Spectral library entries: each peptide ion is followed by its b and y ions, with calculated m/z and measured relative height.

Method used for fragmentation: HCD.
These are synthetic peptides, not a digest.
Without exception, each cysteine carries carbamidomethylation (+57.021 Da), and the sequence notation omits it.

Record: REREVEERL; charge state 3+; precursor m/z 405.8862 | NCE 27
    774.399/90 y6
    645.357/170 y5
    546.288/390 y4
    530.275/130 y8 2+
    465.754/120 y7 2+
    464.728/280 b7 2+
    417.246/300 y3
    400.206/999 b6 2+
    323.182/20 y5 2+
    288.203/120 y2
    286.151/250 b2
    221.630/170 b3 2+
    132.102/40 y1

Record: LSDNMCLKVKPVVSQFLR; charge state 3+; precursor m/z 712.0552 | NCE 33
    1413.894/30 y12
    1300.810/60 y11
    1172.715/180 y10
    1073.647/240 y9
    1061.512/80 b9
    1011.037/290 y17 2+
    967.521/160 y16 2+
    962.443/20 b8
    945.552/999 y8
    910.008/100 y15 2+
    852.986/70 y14 2+
    848.499/130 y7
    787.466/130 y13 2+
    749.430/350 y6
    742.902/20 b13 2+
    721.264/40 b6
    707.451/40 y12 2+
    650.909/20 y11 2+
    650.362/270 y5
    563.330/50 y4
    561.234/50 b5
    537.327/60 y9 2+
    473.279/130 y8 2+
    435.271/30 y3
    430.193/20 b4
    201.123/130 b2
    175.119/180 y1

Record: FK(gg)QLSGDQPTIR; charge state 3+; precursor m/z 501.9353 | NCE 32
    890.437/70 b7
    873.442/70 y8
    786.410/90 y7
    775.410/60 b6
    729.389/30 y6
    718.388/60 b5
    631.356/120 b4
    614.362/130 y5
    518.272/130 b3
    486.303/999 y4
    445.722/30 b7 2+
    390.214/70 b2
    389.251/140 y3
    359.698/40 b5 2+
    288.203/50 y2
    243.655/150 y4 2+
    175.119/110 y1

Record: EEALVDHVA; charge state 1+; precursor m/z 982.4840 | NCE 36
    794.368/260 b7
    657.309/90 b6
    443.214/210 b4
    441.209/160 y4
    330.130/999 b3
    326.182/330 y3
    259.092/559 b2

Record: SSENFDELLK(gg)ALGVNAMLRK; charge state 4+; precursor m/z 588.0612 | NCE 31
    1072.630/150 y10
    1023.562/110 y17 2+
    1001.592/130 y9
    966.540/270 y16 2+
    893.006/669 y15 2+
    888.508/400 y8
    835.493/220 y14 2+
    809.295/120 b7
    770.971/290 y13 2+
    732.419/450 y6
    725.725/110 y18 3+
    714.429/629 y12 2+
    682.710/150 y17 3+
    657.887/999 y11 2+
    644.696/210 y16 3+
    618.376/190 y5
    547.338/200 y4
    536.818/629 y10 2+
    514.317/140 y13 3+
    501.300/390 y9 2+
    476.622/230 y12 3+
    444.758/280 y8 2+
    438.927/250 y11 3+
    418.157/80 b4
    416.298/180 y3
    416.247/80 y7 2+
    366.713/120 y6 2+
    175.071/460 b2
    147.113/90 y1

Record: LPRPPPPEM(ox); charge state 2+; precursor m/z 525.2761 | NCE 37
    936.461/160 y8
    884.499/549 b8
    839.408/120 y7
    755.456/30 b7
    683.307/220 y6
    658.404/170 b6
    586.254/100 y5
    561.351/90 b5
    489.201/370 y4
    468.734/100 y8 2+
    464.298/410 b4
    442.753/30 b8 2+
    392.149/300 y3
    378.232/50 b7 2+
    367.245/480 b3
    329.705/260 b6 2+
    295.096/40 y2
    281.179/599 b5 2+
    232.653/619 b4 2+
    211.144/80 b2
    166.053/999 y1

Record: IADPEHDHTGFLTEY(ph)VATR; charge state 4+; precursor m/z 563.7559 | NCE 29
    1220.533/50 b11
    919.392/430 y7
    903.872/130 b15 2+
    818.344/539 y6
    782.357/280 b14 2+
    778.337/40 b7
    717.836/160 b13 2+
    689.965/40 y17 3+
    689.302/999 y5
    667.312/380 b12 2+
    651.623/40 y16 3+
    610.770/809 b11 2+
    537.236/230 b10 2+
    508.725/70 b9 2+
    460.200/320 y7 2+
    446.272/579 y4
    409.676/110 y6 2+
    358.493/40 b10 3+
    347.204/929 y3
    300.155/190 b3
    276.167/290 y2
    223.640/70 y4 2+
    185.128/190 b2
    175.119/210 y1

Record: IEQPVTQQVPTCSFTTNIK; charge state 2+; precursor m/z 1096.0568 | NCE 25
    1820.921/70 y16
    1624.800/130 y14
    1523.752/80 y13
    1395.694/110 y12
    1267.635/200 y11
    1168.567/999 y10
    1071.514/20 y9
    1023.547/330 b9
    974.993/150 y17 2+
    970.466/30 y8
    924.479/130 b8
    910.964/639 y16 2+
    812.904/20 y14 2+
    810.436/40 y7
    796.420/80 b7
    723.404/20 y6
    668.361/60 b6
    576.335/40 y5
    567.314/100 b5
    475.287/30 y4
    468.245/20 b4
    374.240/30 y3
    371.193/150 b3
    243.134/40 b2
    147.113/10 y1

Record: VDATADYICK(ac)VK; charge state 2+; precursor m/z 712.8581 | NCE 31
    1325.641/160 y11
    1210.614/240 y10
    1139.577/410 y9
    1038.529/889 y8
    967.492/939 y7
    852.465/559 y6
    849.399/10 b8
    736.315/30 b7
    689.401/519 y5
    576.317/819 y4
    573.251/50 b6
    570.292/10 y9 2+
    458.225/40 b5
    426.736/20 y6 2+
    416.287/270 y3
    387.187/140 b4
    286.140/430 b3
    246.181/100 y2
    215.103/999 b2
    147.113/160 y1

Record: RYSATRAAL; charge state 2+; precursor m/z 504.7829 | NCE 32
    852.457/999 y8
    689.394/699 y7
    602.362/140 y6
    579.289/260 b5
    531.325/80 y5
    478.241/260 b4
    439.236/400 b8 2+
    407.204/50 b3
    403.717/170 b7 2+
    368.198/759 b6 2+
    320.172/60 b2
    203.139/310 y2
    132.102/310 y1

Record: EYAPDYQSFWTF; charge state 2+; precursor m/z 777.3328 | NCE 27
    1287.532/120 b10
    1190.515/130 y9
    1101.452/290 b9
    954.384/80 b8
    867.352/150 b7
    815.372/40 y6
    739.293/150 b6
    576.230/30 b5
    453.213/140 y3
    364.150/150 b3
    293.113/360 b2
    267.134/999 y2
    166.086/460 y1